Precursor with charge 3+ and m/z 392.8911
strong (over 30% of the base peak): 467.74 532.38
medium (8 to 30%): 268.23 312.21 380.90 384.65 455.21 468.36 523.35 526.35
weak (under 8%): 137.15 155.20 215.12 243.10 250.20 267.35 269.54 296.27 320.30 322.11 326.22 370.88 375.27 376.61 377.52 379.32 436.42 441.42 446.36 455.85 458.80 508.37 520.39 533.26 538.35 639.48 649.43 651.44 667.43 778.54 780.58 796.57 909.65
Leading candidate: LER[+10.0083]ELEELK[+8.0142] (0.99)
Modified residues: a heavy SILAC label on R3 and a heavy SILAC label on K9; Error: -0.2 ppm; Intensity explained: 76%; Bond coverage: 8 of 8; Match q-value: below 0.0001; Species: Staphylococcus aureus; Measured neutral mass: 1175.651 Da
Identified fragments: 532.38 y8^2+, 467.74 y7^2+, 523.35 y8-H2O^2+, 526.35 y4, 384.65 y6^2+, 268.23 y2, 455.21 b7^2+, 379.32 y3-H2O, 538.35 b4, 458.80 y7-H2O^2+, 215.12 a2, 243.10 b2, 446.36 b7-H2O^2+, 326.22 b5^2+, 651.44 b5, 508.37 y4-H2O, 137.15 y1-H2O, 520.39 b4-H2O, 780.58 b6, 250.20 y2-H2O, 155.20 y1, 639.48 y5

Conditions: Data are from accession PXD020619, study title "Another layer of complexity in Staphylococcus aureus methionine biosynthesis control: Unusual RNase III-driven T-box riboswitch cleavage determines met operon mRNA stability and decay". Species: Staphylococcus aureus subsp. aureus str. Newman. Experimental condition: strain: Newman; material: cells; medium: chemically defined medium without methionine; treatment: methionine addition after methionine deprivation; dose: 10 mM methionine. The proteins had been digested by trypsin. Low-resolution MS/MS; allow 0.5 m/z on fragment masses.